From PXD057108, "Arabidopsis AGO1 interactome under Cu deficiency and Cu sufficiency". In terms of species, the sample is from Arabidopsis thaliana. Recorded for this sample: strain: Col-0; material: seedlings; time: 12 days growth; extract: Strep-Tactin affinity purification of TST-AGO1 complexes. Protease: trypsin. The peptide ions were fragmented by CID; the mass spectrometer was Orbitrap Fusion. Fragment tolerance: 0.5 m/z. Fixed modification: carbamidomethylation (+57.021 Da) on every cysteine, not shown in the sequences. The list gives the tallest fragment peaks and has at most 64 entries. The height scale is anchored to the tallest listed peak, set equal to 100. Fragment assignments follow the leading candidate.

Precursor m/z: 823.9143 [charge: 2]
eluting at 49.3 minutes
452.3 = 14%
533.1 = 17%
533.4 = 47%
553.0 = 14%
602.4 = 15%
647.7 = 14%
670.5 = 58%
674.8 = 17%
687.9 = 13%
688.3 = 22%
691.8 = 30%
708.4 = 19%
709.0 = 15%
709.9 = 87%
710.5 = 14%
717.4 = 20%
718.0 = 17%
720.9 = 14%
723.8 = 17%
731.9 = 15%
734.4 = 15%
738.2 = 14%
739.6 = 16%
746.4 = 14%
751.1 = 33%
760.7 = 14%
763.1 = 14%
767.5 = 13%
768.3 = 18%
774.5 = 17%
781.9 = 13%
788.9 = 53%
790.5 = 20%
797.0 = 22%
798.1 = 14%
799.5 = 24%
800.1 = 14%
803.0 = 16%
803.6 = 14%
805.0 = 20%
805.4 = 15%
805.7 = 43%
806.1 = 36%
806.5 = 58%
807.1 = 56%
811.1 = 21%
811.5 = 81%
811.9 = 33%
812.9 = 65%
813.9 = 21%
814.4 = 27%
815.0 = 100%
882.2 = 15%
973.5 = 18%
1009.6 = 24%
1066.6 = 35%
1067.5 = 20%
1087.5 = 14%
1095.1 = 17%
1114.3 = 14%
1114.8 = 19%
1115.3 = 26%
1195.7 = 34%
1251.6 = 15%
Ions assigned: 533.4: y5+, 670.5: y6+ +H, 799.5: y7+ +E, 1009.6: y9+ +PL, 1066.6: y10+ +G, 1195.7: y11+ +E, 452.3: b5+, 717.4: b8-H2O+, 815.0: parent-H2O++, 1067.5: y10+ iso1
First choice: (-17.03)-QLGAVEGPLEHPSSSR
Certainty: 0.99
Lower-ranked matches: none found
PTMs: cyclisation to pyroglutamate on the N-terminus
Calculated monoisotopic mass: 1645.8060 Da
Error: +4.9 ppm
Share of listed intensity explained: 23%
Backbone bonds with an ion: 6 of 15
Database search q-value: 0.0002
Residues whose order the peaks leave open: Q1-V5, P8-L9, P12-R16